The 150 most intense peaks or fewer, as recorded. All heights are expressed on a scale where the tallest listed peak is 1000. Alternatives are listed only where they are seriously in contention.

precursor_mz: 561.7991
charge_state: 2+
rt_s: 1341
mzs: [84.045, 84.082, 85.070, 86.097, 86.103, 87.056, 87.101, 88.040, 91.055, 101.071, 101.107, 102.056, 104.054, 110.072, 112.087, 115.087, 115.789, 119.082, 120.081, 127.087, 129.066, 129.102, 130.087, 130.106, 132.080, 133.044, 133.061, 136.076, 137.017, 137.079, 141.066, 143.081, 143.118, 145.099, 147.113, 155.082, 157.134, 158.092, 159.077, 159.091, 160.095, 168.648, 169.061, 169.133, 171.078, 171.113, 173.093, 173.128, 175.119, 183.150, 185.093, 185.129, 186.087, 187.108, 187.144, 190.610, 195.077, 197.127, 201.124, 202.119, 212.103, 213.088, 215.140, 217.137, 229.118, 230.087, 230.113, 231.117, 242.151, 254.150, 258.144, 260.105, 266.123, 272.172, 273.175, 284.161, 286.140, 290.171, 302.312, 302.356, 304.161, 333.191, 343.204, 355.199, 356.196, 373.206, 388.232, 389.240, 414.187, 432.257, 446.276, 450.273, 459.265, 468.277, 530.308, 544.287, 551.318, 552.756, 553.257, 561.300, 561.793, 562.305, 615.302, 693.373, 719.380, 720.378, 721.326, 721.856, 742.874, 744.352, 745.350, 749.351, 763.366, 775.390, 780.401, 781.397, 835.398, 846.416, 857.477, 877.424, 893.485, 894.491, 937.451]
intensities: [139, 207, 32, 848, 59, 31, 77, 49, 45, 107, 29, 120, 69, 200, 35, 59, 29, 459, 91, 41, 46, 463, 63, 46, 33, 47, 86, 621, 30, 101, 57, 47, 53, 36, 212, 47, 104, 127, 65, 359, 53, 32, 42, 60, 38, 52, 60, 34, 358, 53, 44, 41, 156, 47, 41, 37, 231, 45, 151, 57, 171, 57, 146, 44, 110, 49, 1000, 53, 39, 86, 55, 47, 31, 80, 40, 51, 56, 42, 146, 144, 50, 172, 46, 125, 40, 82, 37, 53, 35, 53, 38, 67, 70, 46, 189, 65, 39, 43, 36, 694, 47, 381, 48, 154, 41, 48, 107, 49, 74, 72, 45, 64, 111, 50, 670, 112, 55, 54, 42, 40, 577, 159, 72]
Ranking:
1) TQISYAANVR (almost certain)
Modifications: none | Calculated mass: 1121.5829 Da | Mass error: +0.6 ppm | Backbone bonds with an ion: 7 of 9 | Protein match: PPi-type phosphoenolpyruvate carboxykinase lobe 2 domain-containing protein (QR46_1207, A0A132NXJ2) | Protein positions: 418-427
What each peak is: y1 175.119, y3 388.232, y4 459.265, y5 530.308, y6 693.373, y7 780.401, y8 893.485, b2 230.113, b3 343.204, y1-NH3 158.092, y7-NH3 763.366, b2-H2O 212.103, b2-NH3 213.088, a2 202.119, internal AA-CO 115.087, internal AA 143.081, internal IS-CO 173.128, internal AN 186.087, internal IS 201.124, internal QI 242.151, internal AANV 356.196, imm. Q-NH3 84.045, imm. L/I 86.097, imm. N 87.056, imm. Q 101.071, imm. R-NH3 112.087, imm. Y 136.076, imm. L/I iso1 87.101, imm. Y iso1 137.079, b2 iso1 231.117, y7 iso1 781.397, y8 iso1 894.491

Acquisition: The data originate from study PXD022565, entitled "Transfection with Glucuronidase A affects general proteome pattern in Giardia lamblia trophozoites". Derived from Giardia duodenalis assemblage B. Sample conditions: strain: WBC6; material: trophozoites; genotype: wild type (untransfected); medium: modified TYI-S-33. Proteins were proteolysed with trypsin. Acquisition details: instrument Q Exactive HF, fragmentation HCD.